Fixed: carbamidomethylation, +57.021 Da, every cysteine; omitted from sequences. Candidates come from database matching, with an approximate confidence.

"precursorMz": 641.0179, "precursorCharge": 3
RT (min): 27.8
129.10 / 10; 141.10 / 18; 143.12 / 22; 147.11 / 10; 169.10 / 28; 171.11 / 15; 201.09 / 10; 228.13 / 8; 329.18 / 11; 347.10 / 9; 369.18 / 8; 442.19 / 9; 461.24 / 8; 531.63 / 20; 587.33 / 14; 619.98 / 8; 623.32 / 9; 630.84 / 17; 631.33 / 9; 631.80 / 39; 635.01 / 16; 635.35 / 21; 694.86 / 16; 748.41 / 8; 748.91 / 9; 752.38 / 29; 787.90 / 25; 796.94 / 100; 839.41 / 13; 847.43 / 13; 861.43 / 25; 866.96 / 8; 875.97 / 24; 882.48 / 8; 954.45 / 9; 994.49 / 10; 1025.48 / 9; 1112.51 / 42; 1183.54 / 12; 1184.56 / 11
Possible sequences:
  GIGTPPNTTPIKNGSPEIK 90%
PTMs: none; Molecular formula: C84H141N23O28; Precursor error: +0.1 ppm; Share of listed intensity explained: 40%; Bonds covered: 6 of 18; Neutral mass: 1920.032 Da; Residues the ladder does not order: G1-I2, P6-T9, P10-I18
Matched peaks: y15++ = 796.94, y17++ = 875.97, a2 = 143.12, parent-NH3+++ = 635.35, parent-H2O+++ = 635.01, b2 = 171.11, b9 = 839.41, b4 = 329.18, y1-H2O = 129.10, y1 = 147.11, y14++ iso1 = 748.91, y14++ = 748.41, b3 = 228.13, y17-H2O++ = 866.96

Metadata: Recorded for this sample: run type: standard. Fragmented by HCD. Origin: chemical peptide synthesis.